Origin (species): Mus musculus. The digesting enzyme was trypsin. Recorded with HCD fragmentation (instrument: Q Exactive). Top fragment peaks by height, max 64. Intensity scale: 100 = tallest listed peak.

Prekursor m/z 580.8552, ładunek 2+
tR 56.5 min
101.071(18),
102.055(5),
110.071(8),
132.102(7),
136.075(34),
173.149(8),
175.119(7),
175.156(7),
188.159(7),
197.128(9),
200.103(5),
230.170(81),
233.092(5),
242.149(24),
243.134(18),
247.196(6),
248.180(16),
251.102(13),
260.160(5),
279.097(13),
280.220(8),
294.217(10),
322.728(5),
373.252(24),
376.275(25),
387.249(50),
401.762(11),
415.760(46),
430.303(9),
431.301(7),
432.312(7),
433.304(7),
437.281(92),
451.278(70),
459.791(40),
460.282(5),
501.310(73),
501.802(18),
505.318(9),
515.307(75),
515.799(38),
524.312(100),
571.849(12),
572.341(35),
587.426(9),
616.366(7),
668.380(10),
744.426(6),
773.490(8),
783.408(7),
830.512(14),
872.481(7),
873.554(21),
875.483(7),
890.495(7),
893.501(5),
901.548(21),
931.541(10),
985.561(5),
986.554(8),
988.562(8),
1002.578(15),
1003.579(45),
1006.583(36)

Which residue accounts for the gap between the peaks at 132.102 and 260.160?
Gap: 128.058 | Match: glutamine (Q) | Residue mass: 128.059

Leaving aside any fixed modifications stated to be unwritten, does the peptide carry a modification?
Yes. To be listed: a TMT 6/10/11-plex tag on the N-terminus and a TMT 6/10/11-plex tag on K1.

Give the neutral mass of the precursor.
Subtract 1.00728 from the m/z and multiply the result by 2: 1159.696 Da.

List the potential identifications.
[+229.1629]-K[+229.1629]GEGAQL (0.95)

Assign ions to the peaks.
101.071 = imm. Q, 102.055 = imm. E, 132.102 = y1, 230.170 = whole tag, 242.149 = y2-H2O, 243.134 = y2-NH3, 260.160 = y2, 415.760 = b4^2, 451.278 = b5^2, 515.307 = b6^2, 571.849 = prec-H2O^2, 572.341 = prec-NH3^2, 587.426 = b1, 773.490 = b3, 830.512 = b4, 873.554 = a5, 901.548 = b5

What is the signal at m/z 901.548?
m/z: 901.548 | Ion: b5 | Description: the first 5 residues (KGEGA), charge 1+

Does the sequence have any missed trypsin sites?
The chain stayed uncut after K1, which makes 1.

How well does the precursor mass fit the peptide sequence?
That is an error of -0.7 ppm, since the calculated m/z is 580.8556.

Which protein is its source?
Insulin-like growth factor-binding protein 7 (Igfbp7, Q61581), residues 275 to 281.